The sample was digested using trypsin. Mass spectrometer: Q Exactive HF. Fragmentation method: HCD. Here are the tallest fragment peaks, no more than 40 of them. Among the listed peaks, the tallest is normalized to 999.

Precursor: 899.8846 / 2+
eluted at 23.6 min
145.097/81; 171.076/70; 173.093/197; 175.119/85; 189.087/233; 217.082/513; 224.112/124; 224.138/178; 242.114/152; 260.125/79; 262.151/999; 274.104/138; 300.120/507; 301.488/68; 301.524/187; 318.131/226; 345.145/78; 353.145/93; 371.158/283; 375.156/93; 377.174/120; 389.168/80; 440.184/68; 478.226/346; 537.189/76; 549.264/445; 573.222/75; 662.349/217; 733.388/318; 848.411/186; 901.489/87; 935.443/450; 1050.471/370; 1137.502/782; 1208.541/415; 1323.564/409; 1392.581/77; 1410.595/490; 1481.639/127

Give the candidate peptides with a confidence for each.
SETASDASDSDALATDSR
Posterior probability: 99%
Other candidates: none

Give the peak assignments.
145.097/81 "internal TA-CO"; 171.076/70 "unassigned"; 173.093/197 "internal TA"; 175.119/85 "y1"; 189.087/233 "a2"; 217.082/513 "b2"; 224.112/124 "unassigned"; 224.138/178 "unassigned"; 242.114/152 "internal TAS-H2O"; 260.125/79 "internal TAS"; 262.151/999 "y2"; 274.104/138 "internal ASD"; 300.120/507 "b3-H2O"; 301.488/68 "unassigned"; 301.524/187 "unassigned"; 318.131/226 "b3"; 345.145/78 "unassigned"; 353.145/93 "unassigned"; 371.158/283 "b4-H2O"; 375.156/93 "unassigned"; 377.174/120 "y3"; 389.168/80 "b4"; 440.184/68 "unassigned"; 478.226/346 "y4"; 537.189/76 "unassigned"; 549.264/445 "y5"; 573.222/75 "unassigned"; 662.349/217 "y6"; 733.388/318 "y7"; 848.411/186 "y8"; 901.489/87 "unassigned"; 935.443/450 "y9"; 1050.471/370 "y10"; 1137.502/782 "y11"; 1208.541/415 "y12"; 1323.564/409 "y13"; 1392.581/77 "y14-H2O"; 1410.595/490 "y14"; 1481.639/127 "y15"

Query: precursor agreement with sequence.
Compared with the calculated m/z (899.8823), the error amounts to +2.5 ppm.

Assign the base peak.
The ion y2 gives the peak at m/z 262.151; it corresponds to the last 2 residues (SR), charge 1+.